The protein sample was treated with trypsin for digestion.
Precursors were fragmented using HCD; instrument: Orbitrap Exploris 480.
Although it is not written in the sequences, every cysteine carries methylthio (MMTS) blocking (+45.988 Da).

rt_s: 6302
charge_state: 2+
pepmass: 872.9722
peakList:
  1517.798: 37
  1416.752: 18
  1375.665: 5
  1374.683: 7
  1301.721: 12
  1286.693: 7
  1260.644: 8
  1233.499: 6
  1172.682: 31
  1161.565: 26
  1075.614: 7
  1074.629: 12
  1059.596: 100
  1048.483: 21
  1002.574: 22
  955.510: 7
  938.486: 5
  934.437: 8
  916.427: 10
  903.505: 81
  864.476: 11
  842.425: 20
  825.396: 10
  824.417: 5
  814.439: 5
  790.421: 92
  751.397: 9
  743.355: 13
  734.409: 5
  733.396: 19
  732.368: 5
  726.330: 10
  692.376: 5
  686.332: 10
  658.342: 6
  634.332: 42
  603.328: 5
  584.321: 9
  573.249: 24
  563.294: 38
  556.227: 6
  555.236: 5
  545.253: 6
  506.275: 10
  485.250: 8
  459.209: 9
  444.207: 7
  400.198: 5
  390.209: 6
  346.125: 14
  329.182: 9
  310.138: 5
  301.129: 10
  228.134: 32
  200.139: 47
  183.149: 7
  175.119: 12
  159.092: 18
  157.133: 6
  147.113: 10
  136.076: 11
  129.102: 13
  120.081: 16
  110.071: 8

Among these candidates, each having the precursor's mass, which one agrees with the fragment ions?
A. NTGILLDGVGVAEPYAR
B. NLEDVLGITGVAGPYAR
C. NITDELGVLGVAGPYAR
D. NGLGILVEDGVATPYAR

C, sequence NITDELGVLGVAGPYAR.

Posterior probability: 0.99
Peak labels: y1 +R (175.119) | y4 +PYA (506.275) | y5 +G (563.294) | y6 +A (634.332) | y7 +V (733.396) | y8 +G (790.421) | y9 +L (903.505) | y10 +V (1002.574) | y11 +G (1059.596) | y12 +L (1172.682) | y13 +E (1301.721) | y14 +D (1416.752) | y15 +T (1517.798) | b2 +NI (228.134) | b3 +T (329.182) | b4 +D (444.207) | b5 +E (573.249) | b6 +L (686.332) | b7 +G (743.355) | b8 +V (842.425) | b9 +L (955.510) | b5-18 (555.236) | b5-17 (556.227) | b7-17 (726.330) | b8-18 (824.417) | b8-17 (825.396) | b9-17 (938.486) | a2 (200.139) | a5 (545.253) | a6 (658.342) | int. TDE (346.125) | int. ITDE (459.209) | Imm-Y (136.076)